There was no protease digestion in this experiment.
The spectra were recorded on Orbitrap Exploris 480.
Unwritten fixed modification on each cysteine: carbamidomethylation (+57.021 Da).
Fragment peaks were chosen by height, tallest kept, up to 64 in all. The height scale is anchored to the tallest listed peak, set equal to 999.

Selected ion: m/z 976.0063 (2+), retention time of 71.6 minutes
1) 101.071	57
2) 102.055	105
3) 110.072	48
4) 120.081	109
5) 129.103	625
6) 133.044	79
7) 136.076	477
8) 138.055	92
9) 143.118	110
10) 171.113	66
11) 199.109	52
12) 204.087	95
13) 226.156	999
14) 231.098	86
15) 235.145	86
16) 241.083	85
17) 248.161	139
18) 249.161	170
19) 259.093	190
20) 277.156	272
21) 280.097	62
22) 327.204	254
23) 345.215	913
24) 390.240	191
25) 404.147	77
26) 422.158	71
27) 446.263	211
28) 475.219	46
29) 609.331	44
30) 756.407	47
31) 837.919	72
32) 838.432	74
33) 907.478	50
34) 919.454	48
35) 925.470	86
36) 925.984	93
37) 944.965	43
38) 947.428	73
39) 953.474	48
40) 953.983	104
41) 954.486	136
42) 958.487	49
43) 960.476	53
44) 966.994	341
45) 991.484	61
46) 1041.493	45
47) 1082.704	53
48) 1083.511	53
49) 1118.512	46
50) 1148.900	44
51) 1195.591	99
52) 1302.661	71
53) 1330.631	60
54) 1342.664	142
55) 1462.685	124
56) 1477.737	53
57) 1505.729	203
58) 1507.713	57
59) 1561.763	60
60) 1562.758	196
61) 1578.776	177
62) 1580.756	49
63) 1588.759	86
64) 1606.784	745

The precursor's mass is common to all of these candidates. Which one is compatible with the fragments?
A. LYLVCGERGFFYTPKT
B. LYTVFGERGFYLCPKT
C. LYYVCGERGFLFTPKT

Select A (LYLVCGERGFFYTPKT). Number of matched b and y ions: 17 for A, 6 for B and 9 for C.

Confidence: probable, 90%
Peak annotations:
102.06: y1-18
120.08: immonium F
133.04: immonium C(cam)
136.08: immonium Y
171.11: int(TP-28)
199.11: int(TP)
226.16: int(PK)
248.16: y2
249.16: a2
277.16: b2
327.20: y3-18
345.22: y3
390.24: b3
446.26: y4
609.33: y5
756.41: y6
837.92: y14^2
919.45: y15^2
960.48: y8
966.99: p-18^2
1195.59: b10
1302.66: y11
1342.66: b11
1462.69: y12
1477.74: a12
1505.73: b12
1561.76: y13
1578.78: a13
1588.76: b13-18
1606.78: b13